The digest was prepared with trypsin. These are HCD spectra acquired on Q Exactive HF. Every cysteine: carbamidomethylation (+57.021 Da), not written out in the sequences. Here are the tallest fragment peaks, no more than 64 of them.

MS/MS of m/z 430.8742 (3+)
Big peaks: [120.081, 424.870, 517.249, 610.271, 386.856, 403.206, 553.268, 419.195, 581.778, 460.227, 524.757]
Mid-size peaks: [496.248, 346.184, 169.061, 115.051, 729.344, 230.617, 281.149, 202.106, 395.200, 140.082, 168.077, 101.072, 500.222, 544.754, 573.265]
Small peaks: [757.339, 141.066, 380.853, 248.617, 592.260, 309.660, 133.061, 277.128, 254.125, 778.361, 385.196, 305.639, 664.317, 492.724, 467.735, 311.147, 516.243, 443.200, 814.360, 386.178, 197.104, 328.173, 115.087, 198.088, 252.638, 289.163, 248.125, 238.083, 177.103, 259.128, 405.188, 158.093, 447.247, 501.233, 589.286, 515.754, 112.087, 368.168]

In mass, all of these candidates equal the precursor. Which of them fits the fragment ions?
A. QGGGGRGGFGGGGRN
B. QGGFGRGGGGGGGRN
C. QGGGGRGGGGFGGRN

Answer: A (QGGGGRGGFGGGGRN).

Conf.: almost certain
Assigned peaks: 133.06: y1; 289.16: y2; 346.18: y3; 403.21: y4; 202.11: y4++; 460.23: y5; 230.62: y5++; 517.25: y6; 259.13: y6++; 664.32: y7; 778.36: y9; 467.74: y10++; 496.25: y11++; 524.76: y12++; 553.27: y13++; 581.78: y14++; 115.05: y1-H2O; 328.17: y3-H2O; 385.20: y4-H2O; 386.18: y4-NH3; 443.20: y5-NH3; 500.22: y6-NH3; 516.24: y12-NH3++; 544.75: y13-NH3++; 573.27: y14-NH3++; 168.08: b2-H2O; 169.06: b2-NH3; 248.13: b6-H2O++; 248.62: b6-NH3++; 277.13: b7-NH3++; 610.27: b8-NH3; 305.64: b8-NH3++; 757.34: b9-NH3; 814.36: b10-NH3; 492.72: b13-H2O++; 101.07: a1; 158.09: a2; 424.87: precursor-H2O+++; 112.09: R-NH3 immonium; 120.08: F immonium